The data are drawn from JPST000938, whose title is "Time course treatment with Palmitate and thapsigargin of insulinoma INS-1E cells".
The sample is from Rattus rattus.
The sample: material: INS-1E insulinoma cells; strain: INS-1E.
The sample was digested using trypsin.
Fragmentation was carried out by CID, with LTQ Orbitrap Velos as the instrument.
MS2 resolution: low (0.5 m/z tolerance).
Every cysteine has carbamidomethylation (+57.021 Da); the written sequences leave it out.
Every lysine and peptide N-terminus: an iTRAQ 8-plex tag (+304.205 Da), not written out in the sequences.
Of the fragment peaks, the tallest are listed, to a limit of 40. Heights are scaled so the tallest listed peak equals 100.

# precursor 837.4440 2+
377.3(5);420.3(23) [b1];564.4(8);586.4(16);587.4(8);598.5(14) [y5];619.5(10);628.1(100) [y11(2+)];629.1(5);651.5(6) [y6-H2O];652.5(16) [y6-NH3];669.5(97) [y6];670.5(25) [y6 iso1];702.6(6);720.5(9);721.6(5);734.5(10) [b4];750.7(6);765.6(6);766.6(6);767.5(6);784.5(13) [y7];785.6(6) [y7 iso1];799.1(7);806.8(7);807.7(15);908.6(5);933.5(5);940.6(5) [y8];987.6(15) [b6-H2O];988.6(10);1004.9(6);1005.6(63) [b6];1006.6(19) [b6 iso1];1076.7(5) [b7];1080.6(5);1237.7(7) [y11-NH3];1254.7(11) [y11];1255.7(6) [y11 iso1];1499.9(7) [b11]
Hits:
- DGQERDAPIVNR	confident, 99%
PTMs: only the fixed ones | Calculated monoisotopic mass: 1672.8800 Da | Intensity explained: 74% | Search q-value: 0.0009 | From protein: Fibronectin (Fn1, P04937) | Residues the ladder does not order: G2-E4, P8-N11